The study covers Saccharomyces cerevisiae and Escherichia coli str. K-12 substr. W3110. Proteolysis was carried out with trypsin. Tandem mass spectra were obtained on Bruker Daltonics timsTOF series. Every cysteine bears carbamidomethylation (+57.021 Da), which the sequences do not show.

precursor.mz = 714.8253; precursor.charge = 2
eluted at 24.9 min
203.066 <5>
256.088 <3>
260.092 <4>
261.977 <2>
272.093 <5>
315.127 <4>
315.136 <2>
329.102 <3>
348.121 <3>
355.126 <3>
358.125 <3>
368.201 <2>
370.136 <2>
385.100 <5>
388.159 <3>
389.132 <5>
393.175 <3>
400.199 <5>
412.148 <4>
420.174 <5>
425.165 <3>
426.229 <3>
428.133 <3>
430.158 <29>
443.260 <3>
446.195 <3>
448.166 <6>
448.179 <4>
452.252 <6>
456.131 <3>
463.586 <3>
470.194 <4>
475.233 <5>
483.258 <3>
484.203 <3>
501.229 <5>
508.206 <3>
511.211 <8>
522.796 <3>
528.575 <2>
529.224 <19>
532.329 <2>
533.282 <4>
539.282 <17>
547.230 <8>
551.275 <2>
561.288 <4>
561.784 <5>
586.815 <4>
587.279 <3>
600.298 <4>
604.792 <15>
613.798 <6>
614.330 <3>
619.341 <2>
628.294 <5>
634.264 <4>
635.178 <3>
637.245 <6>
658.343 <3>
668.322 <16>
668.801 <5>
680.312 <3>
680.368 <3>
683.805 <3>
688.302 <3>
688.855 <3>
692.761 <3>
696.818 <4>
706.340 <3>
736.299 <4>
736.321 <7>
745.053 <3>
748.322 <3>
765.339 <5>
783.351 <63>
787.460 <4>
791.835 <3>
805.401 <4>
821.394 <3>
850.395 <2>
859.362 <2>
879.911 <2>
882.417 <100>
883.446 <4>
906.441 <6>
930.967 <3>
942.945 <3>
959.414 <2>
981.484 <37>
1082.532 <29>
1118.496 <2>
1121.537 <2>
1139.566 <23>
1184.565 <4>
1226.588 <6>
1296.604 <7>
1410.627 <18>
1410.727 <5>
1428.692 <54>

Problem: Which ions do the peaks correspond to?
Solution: y4 (452.252), y5 +S (539.282), y6 +E (668.322), y7 +D (783.351), y8 +V (882.417), y9 +V (981.484), y10 +T (1082.532), y11 +G (1139.566), y12 +S (1226.588), y12(2+) (613.798), b2 +DS (203.066), b5 +SGT (448.166), b6 +V (547.230), y7-18 (765.339), y11-18 (1121.537), y12-18(2+) (604.792), y13-17 (1296.604), b3-18 (272.093), b5-18 (430.158), b6-18 (529.224), b7-18 (628.294), a5 (420.174), DESG internal (389.132), SGFT internal (393.175)

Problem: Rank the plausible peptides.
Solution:
#1 DSSGTVVDESGFTK (near certain, 99%)

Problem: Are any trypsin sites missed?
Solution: No, none.

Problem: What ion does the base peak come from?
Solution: The signal at m/z 882.417 corresponds to y8, namely the last 8 residues (VDESGFTK), charge 1+.

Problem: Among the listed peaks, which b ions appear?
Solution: b2, b5 and b6.